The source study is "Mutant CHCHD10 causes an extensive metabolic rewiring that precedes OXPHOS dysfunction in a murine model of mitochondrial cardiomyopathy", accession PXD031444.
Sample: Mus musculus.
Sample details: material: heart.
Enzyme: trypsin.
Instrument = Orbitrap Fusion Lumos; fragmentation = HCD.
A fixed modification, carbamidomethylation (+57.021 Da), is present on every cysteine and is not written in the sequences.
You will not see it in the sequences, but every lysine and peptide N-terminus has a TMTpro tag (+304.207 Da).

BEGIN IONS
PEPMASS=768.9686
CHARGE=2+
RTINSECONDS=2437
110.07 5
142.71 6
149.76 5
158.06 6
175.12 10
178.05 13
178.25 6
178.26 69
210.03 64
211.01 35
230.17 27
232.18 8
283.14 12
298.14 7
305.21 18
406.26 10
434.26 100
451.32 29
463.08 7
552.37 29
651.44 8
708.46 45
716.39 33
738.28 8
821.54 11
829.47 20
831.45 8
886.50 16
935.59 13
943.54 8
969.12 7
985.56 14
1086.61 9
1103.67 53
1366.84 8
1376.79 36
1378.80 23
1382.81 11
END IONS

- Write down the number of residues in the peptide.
  It contains 9 residues.

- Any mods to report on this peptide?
  No.

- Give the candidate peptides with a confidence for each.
  EPANIGVTK (0.99)

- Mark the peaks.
  283.14 is internal PAN; 305.21 is whole tag; 406.26 is a1; 434.26 is b1; 451.32 is y1; 552.37 is y2; 651.44 is y3; 708.46 is y4; 716.39 is b4; 821.54 is y5; 829.47 is b5; 886.50 is b6; 935.59 is y6; 985.56 is b7; 1086.61 is b8; 1103.67 is y8

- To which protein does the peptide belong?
  Tubulin polymerization-promoting protein family member 3 (Tppp3, Q9CRB6), residues 107 to 115.

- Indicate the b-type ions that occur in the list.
  b1, b4, b5, b6, b7 and b8.

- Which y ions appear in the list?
  y1, y2, y3, y4, y5, y6 and y8.

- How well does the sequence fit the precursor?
  +3.8 ppm, based on a calculated m/z of 768.9657.